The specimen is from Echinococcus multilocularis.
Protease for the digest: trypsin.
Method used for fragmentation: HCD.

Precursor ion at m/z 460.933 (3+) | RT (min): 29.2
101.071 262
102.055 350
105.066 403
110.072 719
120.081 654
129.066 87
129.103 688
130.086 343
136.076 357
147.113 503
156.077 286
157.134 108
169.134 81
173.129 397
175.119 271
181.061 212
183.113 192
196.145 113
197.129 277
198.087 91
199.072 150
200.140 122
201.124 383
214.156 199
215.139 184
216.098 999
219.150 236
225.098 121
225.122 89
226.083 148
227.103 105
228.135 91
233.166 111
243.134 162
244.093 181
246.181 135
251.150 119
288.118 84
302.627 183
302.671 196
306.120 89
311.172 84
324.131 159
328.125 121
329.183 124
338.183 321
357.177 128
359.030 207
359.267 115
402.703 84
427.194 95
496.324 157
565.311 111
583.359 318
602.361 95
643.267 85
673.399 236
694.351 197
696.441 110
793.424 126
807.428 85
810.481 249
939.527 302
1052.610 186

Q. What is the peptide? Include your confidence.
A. ISQIENISHLVK
Assignment confidence: near certain, 99%

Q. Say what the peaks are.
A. 110.07 (immonium H), 129.10 (y_1-H2O), 147.11 (y_1), 173.13 (a_2), 201.12 (b_2), 102.06 (immonium E), 130.09 (y_1-NH3), 338.18 (internal ISH), 583.36 (y_5), 939.53 (y_8), 101.07 (immonium Q), 810.48 (y_7), 183.11 (b_2-H2O), 1052.61 (y_9), 496.32 (y_4), 246.18 (y_2), 357.18 (internal IEN), 329.18 (b_3), 359.27 (y_3), 696.44 (y_6), 311.17 (b_3-H2O)